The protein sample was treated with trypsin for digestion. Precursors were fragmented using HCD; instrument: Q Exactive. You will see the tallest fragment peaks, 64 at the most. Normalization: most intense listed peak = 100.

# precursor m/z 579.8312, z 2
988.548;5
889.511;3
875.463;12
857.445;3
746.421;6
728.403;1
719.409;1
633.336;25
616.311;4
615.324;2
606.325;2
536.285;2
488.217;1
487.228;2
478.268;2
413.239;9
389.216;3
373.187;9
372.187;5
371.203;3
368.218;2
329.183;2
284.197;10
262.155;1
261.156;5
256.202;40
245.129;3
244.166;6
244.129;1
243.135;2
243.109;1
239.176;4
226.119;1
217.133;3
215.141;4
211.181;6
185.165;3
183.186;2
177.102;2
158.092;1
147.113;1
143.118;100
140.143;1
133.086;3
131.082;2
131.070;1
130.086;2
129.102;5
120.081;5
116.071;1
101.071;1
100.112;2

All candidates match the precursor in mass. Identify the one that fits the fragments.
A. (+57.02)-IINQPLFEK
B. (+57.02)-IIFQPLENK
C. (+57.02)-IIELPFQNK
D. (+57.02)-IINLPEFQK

Result: C, (+57.02)-IIELPFQNK.

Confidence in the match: 90%
Assigned peaks: 101.071 [imm(Q)], 120.081 [imm(F)], 129.102 [y_1-H2O+], 130.086 [y_1-NH3+], 143.118 [a_1+], 147.113 [y_1+], 215.141 [internal IE-CO], 217.133 [internal PF-CO], 243.109 [internal QN], 243.135 [internal IE], 244.129 [y_2-NH3+], 245.129 [internal PF], 256.202 [a_2+], 261.156 [y_2+], 284.197 [b_2+], 371.203 [y_3-H2O+], 372.187 [y_3-NH3+], 373.187 [internal PFQ], 389.216 [y_3+], 413.239 [b_3+], 487.228 [internal PFQN], 536.285 [y_4+], 616.311 [y_5-NH3+], 633.336 [y_5+], 746.421 [y_6+], 857.445 [y_7-H2O+], 875.463 [y_7+], 988.548 [y_8+]